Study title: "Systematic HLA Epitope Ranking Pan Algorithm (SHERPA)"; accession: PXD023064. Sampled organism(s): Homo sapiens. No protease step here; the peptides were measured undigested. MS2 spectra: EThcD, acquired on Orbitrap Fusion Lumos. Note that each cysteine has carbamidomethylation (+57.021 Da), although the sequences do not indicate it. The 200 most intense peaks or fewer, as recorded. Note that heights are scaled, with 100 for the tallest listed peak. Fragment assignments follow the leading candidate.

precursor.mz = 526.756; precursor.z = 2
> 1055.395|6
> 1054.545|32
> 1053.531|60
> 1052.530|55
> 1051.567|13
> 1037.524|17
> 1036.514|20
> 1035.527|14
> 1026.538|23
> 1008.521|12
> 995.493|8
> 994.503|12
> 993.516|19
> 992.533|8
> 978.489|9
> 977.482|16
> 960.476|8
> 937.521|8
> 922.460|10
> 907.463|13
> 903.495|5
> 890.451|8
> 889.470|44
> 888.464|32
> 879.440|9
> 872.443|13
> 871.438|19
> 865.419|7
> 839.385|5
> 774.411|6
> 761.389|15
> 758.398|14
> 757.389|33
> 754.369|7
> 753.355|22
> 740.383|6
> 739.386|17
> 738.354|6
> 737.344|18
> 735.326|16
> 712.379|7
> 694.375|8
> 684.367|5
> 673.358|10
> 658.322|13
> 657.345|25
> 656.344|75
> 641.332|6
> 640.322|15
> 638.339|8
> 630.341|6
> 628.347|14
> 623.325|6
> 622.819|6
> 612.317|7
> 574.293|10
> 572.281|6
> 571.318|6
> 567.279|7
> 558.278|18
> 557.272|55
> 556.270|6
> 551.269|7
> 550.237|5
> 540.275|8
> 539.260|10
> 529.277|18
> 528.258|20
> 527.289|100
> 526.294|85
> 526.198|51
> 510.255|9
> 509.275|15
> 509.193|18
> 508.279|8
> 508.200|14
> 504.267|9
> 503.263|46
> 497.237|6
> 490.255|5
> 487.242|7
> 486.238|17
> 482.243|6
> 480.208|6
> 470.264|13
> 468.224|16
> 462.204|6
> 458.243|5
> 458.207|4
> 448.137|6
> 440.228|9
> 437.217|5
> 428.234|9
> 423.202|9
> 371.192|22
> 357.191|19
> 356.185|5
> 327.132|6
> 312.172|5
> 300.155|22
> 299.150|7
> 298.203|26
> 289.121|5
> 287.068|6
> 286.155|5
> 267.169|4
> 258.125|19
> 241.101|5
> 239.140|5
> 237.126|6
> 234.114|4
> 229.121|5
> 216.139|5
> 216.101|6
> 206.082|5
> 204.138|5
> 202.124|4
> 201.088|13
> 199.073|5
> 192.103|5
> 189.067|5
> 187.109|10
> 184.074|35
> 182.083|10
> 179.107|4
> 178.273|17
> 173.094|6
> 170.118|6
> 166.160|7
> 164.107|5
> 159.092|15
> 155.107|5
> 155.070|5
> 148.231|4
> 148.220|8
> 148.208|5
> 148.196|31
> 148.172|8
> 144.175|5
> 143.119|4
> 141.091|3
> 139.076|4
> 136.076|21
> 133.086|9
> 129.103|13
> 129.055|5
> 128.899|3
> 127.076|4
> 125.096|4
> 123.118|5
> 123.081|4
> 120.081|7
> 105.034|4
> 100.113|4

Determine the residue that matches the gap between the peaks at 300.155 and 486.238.
A difference of 186.083 is observed; it matches tryptophan (W), residue mass 186.079.

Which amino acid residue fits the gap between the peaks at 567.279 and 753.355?
The step is 186.076; tryptophan (W) has residue mass 186.079 and matches it.

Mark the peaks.
656.34 [b6]; 557.27 [b5]; 503.26 [c4]; 757.39 [b7]; 888.46 [c8]; 657.35 [b6 iso1]; 753.36 [y6]; 300.16 [b3]; 136.08 [Imm-Y]; 357.19 [internal AVW]; 871.44 [b8]; 529.28 [a5]; 558.28 [b5 iso1]; 737.34 [z6]; 739.39 [b7-H2O]; 486.24 [b4]; 468.22 [b4-H2O]; 159.09 [Imm-W]; 628.35 [a6]; 758.40 [b7 iso1]; 872.44 [b8 iso1]; 907.46 [z8]; 201.09 [b2]; 539.26 [b5-H2O]; 574.29 [c5]; 182.08 [y1]; 673.36 [c6]; 428.23 [internal AVWA]; 504.27 [c4 iso1]; 638.34 [b6-H2O]; 567.28 [y5]; 487.24 [b4 iso1]; 551.27 [z5]; 173.09 [a2]; 740.38 [b7-H2O iso1]; 774.41 [c7]; 458.24 [a4]

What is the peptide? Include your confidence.
* EAVWAVTNY: 0.99

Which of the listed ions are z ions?
z5, z6 and z8.

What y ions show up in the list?
y1, y5 and y6.

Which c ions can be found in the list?
c4, c5, c6, c7 and c8.